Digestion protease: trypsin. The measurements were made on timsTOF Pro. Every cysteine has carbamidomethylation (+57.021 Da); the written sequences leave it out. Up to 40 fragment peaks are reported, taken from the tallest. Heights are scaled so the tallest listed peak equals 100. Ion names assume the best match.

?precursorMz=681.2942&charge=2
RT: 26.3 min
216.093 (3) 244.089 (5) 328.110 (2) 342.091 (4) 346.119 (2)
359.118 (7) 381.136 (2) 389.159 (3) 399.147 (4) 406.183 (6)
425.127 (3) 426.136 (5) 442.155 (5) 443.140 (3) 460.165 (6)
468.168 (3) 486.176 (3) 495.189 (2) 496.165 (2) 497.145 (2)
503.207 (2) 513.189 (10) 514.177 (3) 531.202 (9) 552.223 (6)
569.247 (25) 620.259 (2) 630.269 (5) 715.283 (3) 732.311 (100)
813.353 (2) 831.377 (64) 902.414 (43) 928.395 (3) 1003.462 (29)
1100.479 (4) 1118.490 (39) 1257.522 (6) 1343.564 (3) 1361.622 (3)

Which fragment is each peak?
y5 = 732.311, y6 = 831.377, y7 = 902.414, y9 = 1118.490, y8 = 1003.462, y4 = 569.247, b5-H2O = 513.189, b5 = 531.202, b3 = 359.118, y4-NH3 = 552.223, y3 = 406.183, b4 = 460.165, b4-H2O = 442.155, b6 = 630.269, b2 = 244.089, y9-H2O = 1100.479, b3-NH3 = 342.091, b4-NH3 = 443.140, b5-NH3 = 514.177, y5-NH3 = 715.283, y3-NH3 = 389.159, a5 = 503.207

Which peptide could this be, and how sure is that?
NEDTAVYYCAR (99%)

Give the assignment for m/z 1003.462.
Peak m/z 1003.462 -> y8: the last 8 residues (TAVYYCAR), charge 1+.